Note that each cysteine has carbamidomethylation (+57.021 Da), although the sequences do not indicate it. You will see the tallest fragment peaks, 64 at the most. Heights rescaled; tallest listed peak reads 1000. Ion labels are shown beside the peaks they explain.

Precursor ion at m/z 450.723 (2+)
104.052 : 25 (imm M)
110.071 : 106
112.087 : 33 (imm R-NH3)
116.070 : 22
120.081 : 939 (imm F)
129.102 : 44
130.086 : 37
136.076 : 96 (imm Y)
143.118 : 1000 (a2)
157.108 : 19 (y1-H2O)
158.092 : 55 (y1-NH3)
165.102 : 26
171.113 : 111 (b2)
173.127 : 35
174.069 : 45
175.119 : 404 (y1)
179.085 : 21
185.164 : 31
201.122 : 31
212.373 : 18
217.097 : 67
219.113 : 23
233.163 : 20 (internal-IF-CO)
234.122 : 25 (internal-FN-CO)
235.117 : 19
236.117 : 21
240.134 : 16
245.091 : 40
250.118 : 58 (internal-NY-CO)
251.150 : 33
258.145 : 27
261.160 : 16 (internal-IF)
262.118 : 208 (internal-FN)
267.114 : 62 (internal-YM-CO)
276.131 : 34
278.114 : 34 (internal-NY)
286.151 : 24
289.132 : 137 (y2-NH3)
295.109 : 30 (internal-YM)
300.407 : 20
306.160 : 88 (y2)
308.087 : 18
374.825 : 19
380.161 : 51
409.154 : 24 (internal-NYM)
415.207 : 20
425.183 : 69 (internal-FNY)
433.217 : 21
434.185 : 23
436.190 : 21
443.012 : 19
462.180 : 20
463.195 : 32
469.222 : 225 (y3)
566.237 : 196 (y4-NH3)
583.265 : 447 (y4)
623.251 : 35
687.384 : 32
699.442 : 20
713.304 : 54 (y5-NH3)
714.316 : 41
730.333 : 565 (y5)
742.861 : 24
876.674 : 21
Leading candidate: GIFNYMR
Probability correct: 99%
Other candidates: none in contention
Modified residues: none
Neutral mass: 899.431 Da
Stretches of unproven order: G1-I2

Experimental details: Conditions of this sample: run type: standard. Frag. method: HCD. The sample consists of synthetic peptides.